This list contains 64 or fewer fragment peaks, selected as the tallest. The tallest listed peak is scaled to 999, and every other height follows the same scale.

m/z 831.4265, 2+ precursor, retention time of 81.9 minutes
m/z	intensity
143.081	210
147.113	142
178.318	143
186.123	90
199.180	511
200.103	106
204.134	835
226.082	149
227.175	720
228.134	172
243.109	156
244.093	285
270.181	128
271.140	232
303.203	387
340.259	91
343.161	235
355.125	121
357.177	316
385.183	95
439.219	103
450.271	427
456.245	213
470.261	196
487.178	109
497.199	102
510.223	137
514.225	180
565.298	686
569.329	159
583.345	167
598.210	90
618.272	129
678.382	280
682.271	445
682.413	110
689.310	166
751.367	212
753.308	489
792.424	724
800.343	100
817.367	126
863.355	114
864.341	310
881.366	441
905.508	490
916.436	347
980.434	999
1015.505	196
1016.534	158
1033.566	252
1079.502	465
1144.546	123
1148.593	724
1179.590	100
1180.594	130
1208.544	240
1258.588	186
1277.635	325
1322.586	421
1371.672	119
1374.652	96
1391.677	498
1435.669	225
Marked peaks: [(147.113, "y1+ +K"), (510.223, "y4+ +M(ox)TD"), (682.271, "y6+ +GD"), (753.308, "y7+ +A"), (881.366, "y8+ +Q"), (980.434, "y9+ +V"), (1079.502, "y10+ +V"), (1208.544, "y11+ +E"), (1322.586, "y12+ +N"), (1435.669, "y13+ +L"), (227.175, "b2+ +IL"), (340.259, "b3+ +L"), (583.345, "b5+ +NE"), (682.413, "b6+ +V"), (618.272, "y6-CH4SO+"), (689.310, "y7-CH4SO+"), (817.367, "y8-CH4SO+"), (863.355, "y8-H2O+"), (864.341, "y8-NH3+"), (916.436, "y9-CH4SO+"), (1015.505, "y10-CH4SO+"), (1144.546, "y11-CH4SO+"), (1258.588, "y12-CH4SO+"), (1371.672, "y13-CH4SO+"), (199.180, "a2+"), (244.093, "internal AGD"), (343.161, "internal NEV"), (357.177, "internal LNE"), (456.245, "internal LNEV"), (470.261, "internal LLNE")]
Suggested sequence: ILLNEVVQAGDM(ox)TDK
Estimated confidence: 99%
Competing matches: n/a
PTMs: oxidation on M12; Precursor error: +2.6 ppm; Backbone bonds with an ion: 10 of 14; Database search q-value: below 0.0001; Measured neutral mass: 1660.838 Da; Order not fixed by the main ion series: G10-D11, M12-D14
Probably mixed in: AAQNEDQLNIDFVGK/2 at m/z 831.41, with b2+ 143.081, y2+ 204.134, b3+ 271.140, y3+ 303.203, b4+ 385.183, y4+ 450.271, b5+ 514.225, y5+ 565.298, y6+ 678.382, y7+ 792.424, y8+ 905.508, y9+ 1033.566, y10+ 1148.593, y11+ 1277.635, y12+ 1391.677

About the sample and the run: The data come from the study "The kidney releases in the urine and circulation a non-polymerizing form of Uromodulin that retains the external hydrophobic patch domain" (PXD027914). The sample: organism: Homo sapiens; method: Orbitrap Fusion Lumos, trypsin digest, EThcD. The proteins underwent trypsin digestion. Fragmentation was carried out by HCD.